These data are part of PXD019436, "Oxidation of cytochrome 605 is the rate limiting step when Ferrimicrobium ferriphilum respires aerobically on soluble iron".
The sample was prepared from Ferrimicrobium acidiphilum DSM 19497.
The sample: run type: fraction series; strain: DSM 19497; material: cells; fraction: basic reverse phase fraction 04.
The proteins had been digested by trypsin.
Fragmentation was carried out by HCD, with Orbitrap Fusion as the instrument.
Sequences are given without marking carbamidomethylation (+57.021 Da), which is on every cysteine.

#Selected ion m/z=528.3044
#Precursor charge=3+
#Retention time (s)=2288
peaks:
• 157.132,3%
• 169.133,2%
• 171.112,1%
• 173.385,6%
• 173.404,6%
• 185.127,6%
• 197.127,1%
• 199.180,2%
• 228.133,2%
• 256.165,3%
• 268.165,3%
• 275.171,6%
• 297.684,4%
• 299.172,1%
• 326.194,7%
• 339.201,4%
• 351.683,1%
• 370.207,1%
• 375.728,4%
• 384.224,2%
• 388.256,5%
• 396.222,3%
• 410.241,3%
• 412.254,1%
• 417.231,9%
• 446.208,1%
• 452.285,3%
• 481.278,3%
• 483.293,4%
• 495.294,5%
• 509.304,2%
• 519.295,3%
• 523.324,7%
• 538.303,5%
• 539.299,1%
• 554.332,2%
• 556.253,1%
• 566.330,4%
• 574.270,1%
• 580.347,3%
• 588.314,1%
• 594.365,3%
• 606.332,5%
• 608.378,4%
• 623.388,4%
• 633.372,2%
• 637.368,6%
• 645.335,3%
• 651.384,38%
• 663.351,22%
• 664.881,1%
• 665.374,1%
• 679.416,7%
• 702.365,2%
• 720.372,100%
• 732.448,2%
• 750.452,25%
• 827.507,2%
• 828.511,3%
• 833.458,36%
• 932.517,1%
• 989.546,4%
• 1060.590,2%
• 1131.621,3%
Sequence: IAAPVAAGVLGGSMLGAK, probability 99%
Mods: none | Elemental formula: C70H123N19O20S | Intensity explained: 78% | Cleavages seen: 13 of 17 | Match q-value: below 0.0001 | Protein match: Probable membrane transporter protein (FEAC_19270, A0A0D8FVP8) | Organism: Ferrimicrobium acidiphilum | Neutral mass: 1581.891 Da | Order not shown by the fragments: I1-A2, P4-V5, G16-K18
Interpreted peaks: 275.171 y(3); 388.256 y(4); 519.295 y(5); 606.332 y(6); 663.351 y(7); 720.372 y(8); 833.458 y(9); 417.231 y(9)++; 932.517 y(10); 989.546 y(11); 1060.590 y(12); 1131.621 y(13); 185.127 b(2); 256.165 b(3); 452.285 b(5); 523.324 b(6); 594.365 b(7); 651.384 b(8); 750.452 b(9); 588.314 y(6)-H2O; 645.335 y(7)-H2O; 702.365 y(8)-H2O; 351.683 y(8)-H2O++; 633.372 b(8)-H2O; 732.448 b(9)-H2O; 157.132 a(2); 623.388 a(8); 169.133 int(PV-CO); 171.112 int(VA); 197.127 int(PV); 228.133 int(AGV); 268.165 int(APV); 299.172 int(VAAG); 339.201 int(AAPV); 396.222 int(PVAAG); 495.294 int(PVAAGV)